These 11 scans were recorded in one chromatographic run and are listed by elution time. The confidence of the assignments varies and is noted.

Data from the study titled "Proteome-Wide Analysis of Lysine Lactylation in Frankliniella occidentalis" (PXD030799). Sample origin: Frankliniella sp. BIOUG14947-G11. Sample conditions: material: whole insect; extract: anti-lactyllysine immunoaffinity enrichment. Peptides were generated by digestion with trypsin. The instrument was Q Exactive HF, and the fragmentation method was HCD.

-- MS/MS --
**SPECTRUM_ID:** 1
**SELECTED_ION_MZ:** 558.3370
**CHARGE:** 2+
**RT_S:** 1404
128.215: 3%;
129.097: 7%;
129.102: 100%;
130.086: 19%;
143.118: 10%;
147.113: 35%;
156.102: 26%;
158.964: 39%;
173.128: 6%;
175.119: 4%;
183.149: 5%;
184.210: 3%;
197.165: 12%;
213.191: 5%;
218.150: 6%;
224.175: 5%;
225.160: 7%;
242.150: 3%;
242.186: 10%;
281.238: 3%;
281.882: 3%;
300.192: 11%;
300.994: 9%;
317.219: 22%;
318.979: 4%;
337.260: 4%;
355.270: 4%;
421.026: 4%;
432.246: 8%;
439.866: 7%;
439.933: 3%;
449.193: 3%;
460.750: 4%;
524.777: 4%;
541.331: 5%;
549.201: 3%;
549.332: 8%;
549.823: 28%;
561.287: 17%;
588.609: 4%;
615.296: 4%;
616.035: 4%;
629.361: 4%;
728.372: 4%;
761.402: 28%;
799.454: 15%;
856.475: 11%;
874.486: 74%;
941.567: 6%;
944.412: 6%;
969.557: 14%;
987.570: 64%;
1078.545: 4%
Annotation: y1-H2O at 129.102; y1-NH3 at 130.086; y1 at 147.113; b2-H2O at 224.175; b2-NH3 at 225.160; b2 at 242.186; y3-NH3 at 300.192; y3 at 317.219; b3-H2O at 337.260; b3 at 355.270; y4 at 432.246; parent-H2O++ at 549.332; parent-NH3++ at 549.823; y5 at 561.287; y6 at 761.402; b6 at 799.454; b7 at 856.475; y7 at 874.486; a8 at 941.567; b8 at 969.557; y8 at 987.570
Suggested sequence: KLIK[+72.0211]EDGLK, 90%
Modifications: lactylation on K4
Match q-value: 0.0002
Precursor neutral mass: 1114.659 Da

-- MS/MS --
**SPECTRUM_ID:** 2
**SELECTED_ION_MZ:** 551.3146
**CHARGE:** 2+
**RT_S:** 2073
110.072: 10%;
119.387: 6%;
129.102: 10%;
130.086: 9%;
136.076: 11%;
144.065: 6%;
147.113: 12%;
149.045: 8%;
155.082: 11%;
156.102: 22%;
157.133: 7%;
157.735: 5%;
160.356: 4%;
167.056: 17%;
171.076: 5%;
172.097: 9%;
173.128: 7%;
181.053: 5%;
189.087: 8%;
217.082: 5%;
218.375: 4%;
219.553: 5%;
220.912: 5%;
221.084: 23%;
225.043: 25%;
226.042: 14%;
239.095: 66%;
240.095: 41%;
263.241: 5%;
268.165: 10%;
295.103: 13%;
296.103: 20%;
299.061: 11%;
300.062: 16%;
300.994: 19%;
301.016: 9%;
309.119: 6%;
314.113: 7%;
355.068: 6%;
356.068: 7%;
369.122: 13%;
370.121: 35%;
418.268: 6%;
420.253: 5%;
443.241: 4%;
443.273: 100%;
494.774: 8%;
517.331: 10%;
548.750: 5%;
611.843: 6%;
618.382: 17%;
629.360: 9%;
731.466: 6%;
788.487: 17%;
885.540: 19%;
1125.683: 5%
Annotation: y1-H2O at 129.102; y1-NH3 at 130.086; y1 at 147.113; a2 at 189.087; b2 at 217.082; int PGL at 268.165; y3 at 418.268; y8++ at 443.273; y4 at 517.331; y5 at 618.382; y6 at 731.466; y7 at 788.487; y8 at 885.540
Suggested sequence: DTPGLTVAK[+72.0211]K, 90%
Modifications: lactylation on K9
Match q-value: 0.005
Precursor neutral mass: 1100.615 Da

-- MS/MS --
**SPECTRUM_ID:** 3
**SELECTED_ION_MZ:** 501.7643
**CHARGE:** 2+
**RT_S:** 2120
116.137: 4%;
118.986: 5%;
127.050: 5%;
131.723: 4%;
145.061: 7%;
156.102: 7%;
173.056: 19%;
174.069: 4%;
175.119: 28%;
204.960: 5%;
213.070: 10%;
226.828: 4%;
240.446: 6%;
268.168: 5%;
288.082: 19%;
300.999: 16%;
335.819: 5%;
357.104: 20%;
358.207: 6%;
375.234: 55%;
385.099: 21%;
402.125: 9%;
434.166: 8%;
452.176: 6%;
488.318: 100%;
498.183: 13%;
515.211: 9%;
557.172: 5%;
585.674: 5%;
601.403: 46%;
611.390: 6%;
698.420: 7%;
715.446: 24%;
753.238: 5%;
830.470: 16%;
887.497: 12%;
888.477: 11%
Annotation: a2 at 145.061; b2 at 173.056; y1 at 175.119; y2-NH3 at 358.207; y2 at 375.234; y3 at 488.318; b5-NH3 at 498.183; b5 at 515.211; y6 at 830.470; y7 at 887.497
Suggested sequence: DGINDIK[+72.0211]R, 90%
Modifications: lactylation on K7
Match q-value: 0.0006
Precursor neutral mass: 1001.514 Da

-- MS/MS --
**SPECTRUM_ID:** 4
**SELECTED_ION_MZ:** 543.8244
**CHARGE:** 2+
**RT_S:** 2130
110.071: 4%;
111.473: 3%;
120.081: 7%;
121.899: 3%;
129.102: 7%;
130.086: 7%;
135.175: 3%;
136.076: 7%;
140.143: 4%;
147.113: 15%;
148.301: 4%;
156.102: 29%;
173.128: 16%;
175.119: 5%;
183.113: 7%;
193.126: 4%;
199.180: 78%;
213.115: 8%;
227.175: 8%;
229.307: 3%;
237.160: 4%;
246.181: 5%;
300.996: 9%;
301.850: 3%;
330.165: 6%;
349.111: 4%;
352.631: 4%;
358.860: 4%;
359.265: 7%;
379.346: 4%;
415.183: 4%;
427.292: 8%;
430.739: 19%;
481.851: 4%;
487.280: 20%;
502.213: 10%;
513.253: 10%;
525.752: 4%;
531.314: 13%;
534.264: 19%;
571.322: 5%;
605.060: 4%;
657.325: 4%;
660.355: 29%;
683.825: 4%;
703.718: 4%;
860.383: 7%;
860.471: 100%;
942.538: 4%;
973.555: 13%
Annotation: y1-H2O at 129.102; y1-NH3 at 130.086; y1 at 147.113; a2 at 199.180; b2 at 227.175; y2 at 246.181; int K[+72.0211]E at 330.165; y3 at 359.265; int EGDI at 415.183; b3 at 427.292; y7++ at 430.739; y8++ at 487.280; int K[+72.0211]EGD at 502.213; y5 at 531.314; y6 at 660.355; y7 at 860.471; y8 at 973.555
Suggested sequence: LIK[+72.0211]EGDIVK, 75% / other, 25%
Precursor neutral mass: 1085.634 Da

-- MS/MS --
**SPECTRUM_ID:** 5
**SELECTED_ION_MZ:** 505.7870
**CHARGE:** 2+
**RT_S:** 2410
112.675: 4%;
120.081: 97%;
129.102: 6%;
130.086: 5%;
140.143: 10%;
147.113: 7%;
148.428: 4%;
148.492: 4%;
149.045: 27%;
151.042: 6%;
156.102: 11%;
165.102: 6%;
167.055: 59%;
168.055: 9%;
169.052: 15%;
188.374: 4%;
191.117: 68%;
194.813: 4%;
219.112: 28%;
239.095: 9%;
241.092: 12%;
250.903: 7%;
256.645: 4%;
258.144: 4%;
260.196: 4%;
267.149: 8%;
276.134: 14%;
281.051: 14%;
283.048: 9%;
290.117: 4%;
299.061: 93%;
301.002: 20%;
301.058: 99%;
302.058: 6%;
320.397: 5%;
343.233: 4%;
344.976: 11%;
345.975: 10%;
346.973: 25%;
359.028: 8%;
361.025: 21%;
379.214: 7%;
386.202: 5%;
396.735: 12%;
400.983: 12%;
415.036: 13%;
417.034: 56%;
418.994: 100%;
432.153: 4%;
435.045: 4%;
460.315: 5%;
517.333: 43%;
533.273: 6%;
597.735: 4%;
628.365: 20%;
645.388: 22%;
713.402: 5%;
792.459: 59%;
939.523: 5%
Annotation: imm. F at 120.081; y1-H2O at 129.102; y1-NH3 at 130.086; y1 at 147.113; a2 at 191.117; b2 at 219.112; y2 at 260.196; int QGK[+72.0211] at 386.202; y6++ at 396.735; y3 at 460.315; y4 at 517.333; int FQGK[+72.0211] at 533.273; y5-NH3 at 628.365; y5 at 645.388; y6 at 792.459; y7 at 939.523
Suggested sequence: AFFQGK[+72.0211]IK, 90%
Modifications: lactylation on K6
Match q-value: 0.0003
Precursor neutral mass: 1009.559 Da

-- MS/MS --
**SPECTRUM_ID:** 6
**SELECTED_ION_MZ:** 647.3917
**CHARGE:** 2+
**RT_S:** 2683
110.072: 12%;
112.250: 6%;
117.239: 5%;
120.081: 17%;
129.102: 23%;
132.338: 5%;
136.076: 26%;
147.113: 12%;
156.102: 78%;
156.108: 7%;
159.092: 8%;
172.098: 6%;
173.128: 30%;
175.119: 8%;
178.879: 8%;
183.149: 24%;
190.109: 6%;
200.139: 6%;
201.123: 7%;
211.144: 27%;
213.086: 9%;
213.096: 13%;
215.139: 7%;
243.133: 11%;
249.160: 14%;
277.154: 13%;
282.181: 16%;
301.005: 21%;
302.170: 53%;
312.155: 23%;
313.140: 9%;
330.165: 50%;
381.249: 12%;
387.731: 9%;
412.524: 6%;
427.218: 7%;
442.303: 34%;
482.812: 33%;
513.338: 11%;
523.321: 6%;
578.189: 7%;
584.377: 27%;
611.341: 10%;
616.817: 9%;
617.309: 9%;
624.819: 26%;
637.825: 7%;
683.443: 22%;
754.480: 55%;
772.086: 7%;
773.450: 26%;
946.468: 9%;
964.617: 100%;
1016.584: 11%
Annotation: y1-H2O at 129.102; y1 at 147.113; a1 at 173.128; int PL-CO at 183.149; int PL at 211.144; int PLA at 282.181; a2 at 302.170; b2-H2O at 312.155; b2-NH3 at 313.140; b2 at 330.165; int PLAV at 381.249; b3 at 427.218; y4 at 442.303; y10++ at 482.812; y5 at 513.338; int PLAVAA at 523.321; y6 at 584.377; b5 at 611.341; y7 at 683.443; y8 at 754.480; y10 at 964.617
Suggested sequence: K[+72.0211]EPLAVAAPVVK, 90%
Modifications: lactylation on K1
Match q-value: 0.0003
Precursor neutral mass: 1292.769 Da

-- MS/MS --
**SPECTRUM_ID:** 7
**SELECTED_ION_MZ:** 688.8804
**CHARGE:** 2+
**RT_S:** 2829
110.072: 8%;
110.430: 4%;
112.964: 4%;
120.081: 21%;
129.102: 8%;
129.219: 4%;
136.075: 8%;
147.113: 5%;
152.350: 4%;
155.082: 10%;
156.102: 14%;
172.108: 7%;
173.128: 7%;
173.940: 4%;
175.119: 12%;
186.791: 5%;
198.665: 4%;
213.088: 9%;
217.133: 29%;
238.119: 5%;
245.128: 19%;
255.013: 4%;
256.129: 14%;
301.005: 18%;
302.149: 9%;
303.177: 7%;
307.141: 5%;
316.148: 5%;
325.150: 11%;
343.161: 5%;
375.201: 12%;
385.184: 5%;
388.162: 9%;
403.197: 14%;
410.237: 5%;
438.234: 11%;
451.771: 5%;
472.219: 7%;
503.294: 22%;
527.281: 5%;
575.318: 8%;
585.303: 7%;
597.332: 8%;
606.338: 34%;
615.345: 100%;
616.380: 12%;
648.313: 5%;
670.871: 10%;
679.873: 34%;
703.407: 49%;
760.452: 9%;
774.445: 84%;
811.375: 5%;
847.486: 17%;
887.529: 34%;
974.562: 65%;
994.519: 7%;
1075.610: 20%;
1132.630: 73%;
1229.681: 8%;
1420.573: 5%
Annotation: imm. F at 120.081; int PG at 155.082; y1 at 175.119; a2 at 217.133; int PGT-H2O at 238.119; b2 at 245.128; int PGT at 256.129; b3 at 302.149; y2 at 303.177; int PGTS at 343.161; a4 at 375.201; b4-H2O at 385.184; b4 at 403.197; b5-H2O at 472.219; y3 at 503.294; int PGTSIA at 527.281; b6-H2O at 585.303; y11-H2O++ at 606.338; y11++ at 615.345; y4 at 616.380; parent-H2O++ at 679.873; y5 at 703.407; y6 at 774.445; y7 at 887.529; y8 at 974.562; y9 at 1075.610; y10 at 1132.630; y11 at 1229.681
Suggested sequence: FPGTSIASLK[+72.0211]QR, 90%
Modifications: lactylation on K10
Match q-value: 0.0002
Precursor neutral mass: 1375.746 Da

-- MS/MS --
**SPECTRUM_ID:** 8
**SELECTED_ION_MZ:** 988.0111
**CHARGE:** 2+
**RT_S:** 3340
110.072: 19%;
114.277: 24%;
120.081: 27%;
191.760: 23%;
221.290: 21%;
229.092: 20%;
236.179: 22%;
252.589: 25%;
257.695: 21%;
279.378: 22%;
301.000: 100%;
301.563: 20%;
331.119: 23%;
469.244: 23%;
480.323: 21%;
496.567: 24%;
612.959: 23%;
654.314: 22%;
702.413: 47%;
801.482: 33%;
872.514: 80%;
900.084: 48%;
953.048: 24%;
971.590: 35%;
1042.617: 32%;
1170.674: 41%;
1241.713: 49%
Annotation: y6 at 702.413; y7 at 801.482; y8 at 872.514; y9 at 971.590; y10 at 1042.617; y11 at 1170.674; y12 at 1241.713
Suggested sequence: DTSEETAAQAVAVGLK[+72.0211]QGK, 20% / DTSEETAAQAVAVGLKQGK[+72.0211], 20% / other, 60%
The doubt is over which residue is modified.
Precursor neutral mass: 1974.008 Da

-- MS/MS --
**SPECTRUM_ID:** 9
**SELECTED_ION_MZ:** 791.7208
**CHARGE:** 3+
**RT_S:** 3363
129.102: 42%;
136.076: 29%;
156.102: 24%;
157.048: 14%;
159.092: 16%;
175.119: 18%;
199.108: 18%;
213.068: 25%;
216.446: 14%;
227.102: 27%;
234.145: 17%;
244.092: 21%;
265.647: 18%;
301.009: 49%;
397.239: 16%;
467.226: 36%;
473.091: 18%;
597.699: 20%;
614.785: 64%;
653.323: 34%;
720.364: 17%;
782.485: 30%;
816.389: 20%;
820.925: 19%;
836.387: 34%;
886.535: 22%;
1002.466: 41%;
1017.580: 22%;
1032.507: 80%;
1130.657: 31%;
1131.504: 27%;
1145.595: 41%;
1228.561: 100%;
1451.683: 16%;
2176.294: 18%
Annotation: imm. Y at 136.076; imm. W at 159.092; y1 at 175.119; int EP-CO at 199.108; int EP at 227.102; b2 at 244.092; b8++ at 467.226; y8++ at 614.785; y4 at 653.323; y5 at 816.389; b7 at 836.387; y6 at 1002.466; b9 at 1032.507; y7 at 1131.504; b10 at 1145.595; y8 at 1228.561
Suggested sequence: DQVLHNEPVIPEWYYK[+58.0055]ER, 70% / other, 30%
Precursor neutral mass: 2372.141 Da

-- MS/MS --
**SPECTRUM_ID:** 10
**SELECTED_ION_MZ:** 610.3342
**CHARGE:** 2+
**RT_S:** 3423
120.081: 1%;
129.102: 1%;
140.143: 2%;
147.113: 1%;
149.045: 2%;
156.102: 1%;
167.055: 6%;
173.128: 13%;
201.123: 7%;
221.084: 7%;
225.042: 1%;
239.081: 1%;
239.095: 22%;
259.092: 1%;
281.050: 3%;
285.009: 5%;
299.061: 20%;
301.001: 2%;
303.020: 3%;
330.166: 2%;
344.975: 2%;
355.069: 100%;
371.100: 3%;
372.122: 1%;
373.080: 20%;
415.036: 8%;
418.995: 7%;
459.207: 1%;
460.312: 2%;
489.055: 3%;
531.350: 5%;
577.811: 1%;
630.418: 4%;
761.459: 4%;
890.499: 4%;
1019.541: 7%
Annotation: y1-H2O at 129.102; y1 at 147.113; a2 at 173.128; b2 at 201.123; b3 at 330.166; b4 at 459.207; y3 at 460.312; y5 at 630.418; y6 at 761.459; y7 at 890.499; y8 at 1019.541
Suggested sequence: ISEEMAVK[+72.0211]LK, 75% / other, 25%
Precursor neutral mass: 1218.654 Da

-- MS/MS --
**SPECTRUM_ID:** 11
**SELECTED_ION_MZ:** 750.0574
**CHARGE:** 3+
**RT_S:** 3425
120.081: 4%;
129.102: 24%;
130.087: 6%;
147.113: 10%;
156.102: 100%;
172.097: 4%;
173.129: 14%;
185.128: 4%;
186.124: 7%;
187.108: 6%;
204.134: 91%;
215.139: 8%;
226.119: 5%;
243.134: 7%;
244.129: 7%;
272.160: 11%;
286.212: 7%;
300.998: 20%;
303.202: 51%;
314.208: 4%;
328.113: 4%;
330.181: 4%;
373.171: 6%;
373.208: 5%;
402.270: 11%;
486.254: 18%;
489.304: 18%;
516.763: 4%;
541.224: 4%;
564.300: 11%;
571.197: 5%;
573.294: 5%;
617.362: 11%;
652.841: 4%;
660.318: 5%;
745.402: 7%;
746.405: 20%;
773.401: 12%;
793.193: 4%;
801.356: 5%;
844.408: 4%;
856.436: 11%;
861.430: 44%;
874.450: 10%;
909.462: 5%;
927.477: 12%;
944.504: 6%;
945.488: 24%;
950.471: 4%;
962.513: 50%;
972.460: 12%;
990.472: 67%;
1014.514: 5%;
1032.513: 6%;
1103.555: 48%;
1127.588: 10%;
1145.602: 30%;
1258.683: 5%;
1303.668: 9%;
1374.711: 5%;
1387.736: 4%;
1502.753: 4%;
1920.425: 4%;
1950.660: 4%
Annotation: y1-H2O at 129.102; y1-NH3 at 130.087; y1 at 147.113; y2-H2O at 186.124; y2-NH3 at 187.108; y2 at 204.134; int LT at 215.139; b2-H2O at 226.119; int EI at 243.134; b2 at 244.129; int AK[+72.0211] at 272.160; int K[+72.0211]L-CO at 286.212; y3 at 303.202; int K[+72.0211]L at 314.208; b3 at 373.171; int TAK[+72.0211] at 373.208; y4 at 402.270; b4 at 486.254; y5 at 489.304; b10-H2O++ at 564.300; y6 at 617.362; b6 at 660.318; a7 at 745.402; y7 at 746.405; b7 at 773.401; y8-NH3 at 844.408; b8-H2O at 856.436; y8 at 861.430; b8 at 874.450; b9-H2O at 927.477; b9 at 945.488; y9-H2O at 972.460; y9 at 990.472; y10 at 1103.555; b10-H2O at 1127.588; b10 at 1145.602; b11 at 1258.683; y11 at 1303.668; y12 at 1374.711; b12 at 1387.736; b13 at 1502.753
Suggested sequence: DKEISSLTAK[+72.0211]LEDEQSVVGK, 90%
Modifications: lactylation on K10
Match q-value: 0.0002
Precursor neutral mass: 2247.150 Da